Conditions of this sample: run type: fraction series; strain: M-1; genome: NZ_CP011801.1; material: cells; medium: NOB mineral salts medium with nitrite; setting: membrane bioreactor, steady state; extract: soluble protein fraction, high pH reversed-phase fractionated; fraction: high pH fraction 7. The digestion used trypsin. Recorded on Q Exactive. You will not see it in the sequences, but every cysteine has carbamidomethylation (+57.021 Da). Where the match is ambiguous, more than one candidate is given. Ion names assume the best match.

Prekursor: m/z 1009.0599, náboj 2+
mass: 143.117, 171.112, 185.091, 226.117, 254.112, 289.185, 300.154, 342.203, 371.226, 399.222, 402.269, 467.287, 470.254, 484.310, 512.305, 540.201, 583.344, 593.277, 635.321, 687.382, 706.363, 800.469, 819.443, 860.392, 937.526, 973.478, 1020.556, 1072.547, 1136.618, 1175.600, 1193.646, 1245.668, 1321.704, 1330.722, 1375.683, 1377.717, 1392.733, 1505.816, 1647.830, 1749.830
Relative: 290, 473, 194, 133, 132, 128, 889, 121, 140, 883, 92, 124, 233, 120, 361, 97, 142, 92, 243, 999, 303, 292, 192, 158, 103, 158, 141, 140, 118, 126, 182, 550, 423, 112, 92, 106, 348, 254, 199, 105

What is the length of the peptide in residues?
22 amino acid residues.

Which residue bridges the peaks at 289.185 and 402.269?
The residue mass of leucine or isoleucine (L/I) is 113.084, which matches the gap of 113.084.

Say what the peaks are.
m/z 289.185: y3 +AAK
m/z 402.269: y4 +L
m/z 687.382: y7 +PGM
m/z 800.469: y8 +L
m/z 937.526: y9 +H
m/z 1136.618: y12 +GAA
m/z 1193.646: y13 +G
m/z 1321.704: y15 +GA
m/z 1392.733: y16 +A
m/z 1505.816: y17 +I
m/z 171.112: b2 +GI
m/z 300.154: b3 +E
m/z 399.222: b4 +V
m/z 512.305: b5 +I
m/z 143.117: a2
m/z 371.226: a4
m/z 484.310: a5
m/z 342.203: IEV internal

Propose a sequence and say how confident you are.
GIEVIIAGAGGAAHLPGMLAAK 0.99

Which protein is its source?
N5-carboxyaminoimidazole ribonucleotide mutase (purE, A0A0K2GI72), residues 78 to 99.

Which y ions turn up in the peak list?
y3, y4, y7, y8, y9, y12, y13, y15, y16 and y17.

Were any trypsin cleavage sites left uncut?
It has none.

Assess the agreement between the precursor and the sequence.
Calculated m/z 1009.0668 implies an error of -6.8 ppm.